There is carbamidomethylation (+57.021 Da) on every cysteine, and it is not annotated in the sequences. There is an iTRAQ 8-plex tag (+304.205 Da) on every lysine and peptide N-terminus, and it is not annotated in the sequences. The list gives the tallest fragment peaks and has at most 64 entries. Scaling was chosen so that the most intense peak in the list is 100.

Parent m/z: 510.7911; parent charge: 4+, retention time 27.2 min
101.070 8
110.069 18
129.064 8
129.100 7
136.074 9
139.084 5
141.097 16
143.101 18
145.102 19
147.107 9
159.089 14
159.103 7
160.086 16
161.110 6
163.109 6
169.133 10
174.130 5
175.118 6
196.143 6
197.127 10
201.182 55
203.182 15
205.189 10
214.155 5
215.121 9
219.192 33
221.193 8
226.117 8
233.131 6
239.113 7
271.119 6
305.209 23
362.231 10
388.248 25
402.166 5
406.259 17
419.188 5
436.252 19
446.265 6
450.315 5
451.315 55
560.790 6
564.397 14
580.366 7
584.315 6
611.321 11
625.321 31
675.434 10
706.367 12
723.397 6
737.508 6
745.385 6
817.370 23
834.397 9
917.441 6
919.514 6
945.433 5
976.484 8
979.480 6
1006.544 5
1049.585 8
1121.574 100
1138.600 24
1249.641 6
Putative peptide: MMRPVSDQVQIK
Confidence: 0.99
Calculated monoisotopic mass: 2039.1481 Da | Protein's organism: Mus musculus | Order not fixed by the main ion series: M2-R3, P4-V5, V9-Q10
Ions assigned: immonium Q (101.070) | cleaved tag (305.209) | b1 (436.252) | y1 (451.315) | y2 (564.397) | b8++ (625.321) | y3-NH3 (675.434) | b3-NH3 (706.367) | b3 (723.397) | b5 (919.514) | b6 (1006.544) | b7 (1121.574) | b8 (1249.641)

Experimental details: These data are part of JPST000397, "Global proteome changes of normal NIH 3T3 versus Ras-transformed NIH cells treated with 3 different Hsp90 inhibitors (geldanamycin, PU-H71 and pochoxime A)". Sample: Mus musculus. Recorded for this sample: material: cultured fibroblast cells; time: 24 h treatment; medium: DMEM with 10% fetal bovine serum; mixed in run: normal NIH-3T3 and Ras-transformed NIH-3T3 cells treated with vehicle (DMSO), geldanamycin, PU-H71 or pochoxime A. Digestion was done with trypsin. Source instrument: TripleTOF 5600.